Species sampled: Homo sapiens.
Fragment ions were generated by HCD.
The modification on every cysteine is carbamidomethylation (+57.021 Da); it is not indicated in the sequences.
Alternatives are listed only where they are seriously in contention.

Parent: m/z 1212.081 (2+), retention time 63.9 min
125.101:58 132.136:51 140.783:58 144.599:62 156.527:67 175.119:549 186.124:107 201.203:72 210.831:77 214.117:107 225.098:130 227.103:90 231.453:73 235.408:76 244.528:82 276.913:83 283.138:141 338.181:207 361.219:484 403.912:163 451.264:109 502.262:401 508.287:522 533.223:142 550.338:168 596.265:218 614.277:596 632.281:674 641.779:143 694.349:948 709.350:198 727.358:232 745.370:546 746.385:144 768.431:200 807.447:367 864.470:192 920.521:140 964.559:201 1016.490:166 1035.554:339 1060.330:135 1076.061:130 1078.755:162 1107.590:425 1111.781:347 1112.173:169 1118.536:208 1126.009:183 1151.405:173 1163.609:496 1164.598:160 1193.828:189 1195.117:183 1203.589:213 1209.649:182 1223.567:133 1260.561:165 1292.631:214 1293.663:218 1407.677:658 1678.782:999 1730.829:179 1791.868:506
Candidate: STAGSEVIGDVDEGADLLGEFSVR, 99%
Monoisotopic mass: 2422.1500 Da
Species: Homo sapiens
Observed mass: 2422.147 Da
Order taken from the database: S1-E6, G9-V11, G14-A15, G19-E20, S22-V23
Matched peaks:
125.101 58 n/a
132.136 51 n/a
140.783 58 n/a
144.599 62 n/a
156.527 67 n/a
175.119 549 y1
186.124 107 n/a
201.203 72 n/a
210.831 77 n/a
214.117 107 n/a
225.098 130 n/a
227.103 90 n/a
231.453 73 n/a
235.408 76 n/a
244.528 82 n/a
276.913 83 n/a
283.138 141 n/a
338.181 207 n/a
361.219 484 y3
403.912 163 n/a
451.264 109 n/a
502.262 401 n/a
508.287 522 y4
533.223 142 b6
550.338 168 n/a
596.265 218 n/a
614.277 596 b7-H2O
632.281 674 b7
641.779 143 n/a
694.349 948 y6
709.350 198 n/a
727.358 232 b8-H2O
745.370 546 b8
746.385 144 n/a
768.431 200 n/a
807.447 367 y7
864.470 192 n/a
920.521 140 y8
964.559 201 n/a
1016.490 166 b11
1035.554 339 y9
1060.330 135 n/a
1076.061 130 n/a
1078.755 162 n/a
1107.590 425 n/a
1111.781 347 n/a
1112.173 169 n/a
1118.536 208 n/a
1126.009 183 n/a
1151.405 173 n/a
1163.609 496 y11
1164.598 160 n/a
1193.828 189 n/a
1195.117 183 n/a
1203.589 213 prec-NH3++
1209.649 182 n/a
1223.567 133 n/a
1260.561 165 b13
1292.631 214 y12
1293.663 218 n/a
1407.677 658 y13
1678.782 999 y16
1730.829 179 n/a
1791.868 506 y17